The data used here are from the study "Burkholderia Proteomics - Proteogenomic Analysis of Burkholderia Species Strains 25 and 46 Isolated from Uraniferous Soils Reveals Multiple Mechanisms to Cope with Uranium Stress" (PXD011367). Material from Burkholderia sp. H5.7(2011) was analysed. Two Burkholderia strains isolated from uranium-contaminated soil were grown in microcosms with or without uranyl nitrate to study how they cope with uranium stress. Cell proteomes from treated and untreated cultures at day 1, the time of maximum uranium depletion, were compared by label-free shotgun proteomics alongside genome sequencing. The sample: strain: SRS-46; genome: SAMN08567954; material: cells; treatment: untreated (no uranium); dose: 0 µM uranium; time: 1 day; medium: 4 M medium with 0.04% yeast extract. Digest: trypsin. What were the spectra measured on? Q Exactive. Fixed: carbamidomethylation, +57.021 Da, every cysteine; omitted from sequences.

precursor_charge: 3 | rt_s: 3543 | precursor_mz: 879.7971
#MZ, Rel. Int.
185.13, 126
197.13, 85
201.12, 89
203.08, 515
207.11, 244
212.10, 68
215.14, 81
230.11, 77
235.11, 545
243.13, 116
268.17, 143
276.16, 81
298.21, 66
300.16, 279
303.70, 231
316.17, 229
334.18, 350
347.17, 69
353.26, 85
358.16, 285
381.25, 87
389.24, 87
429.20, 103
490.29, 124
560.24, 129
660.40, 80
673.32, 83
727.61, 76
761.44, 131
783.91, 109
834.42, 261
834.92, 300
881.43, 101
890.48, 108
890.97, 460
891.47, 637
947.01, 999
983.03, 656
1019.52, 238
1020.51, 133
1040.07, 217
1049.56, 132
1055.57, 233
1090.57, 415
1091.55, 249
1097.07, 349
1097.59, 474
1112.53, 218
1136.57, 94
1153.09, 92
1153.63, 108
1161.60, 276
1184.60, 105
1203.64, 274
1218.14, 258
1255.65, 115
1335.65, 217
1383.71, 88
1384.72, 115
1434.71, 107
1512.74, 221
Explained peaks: no ion series assigned
Top hit: no reliable match
Precursor neutral mass: 2636.369 Da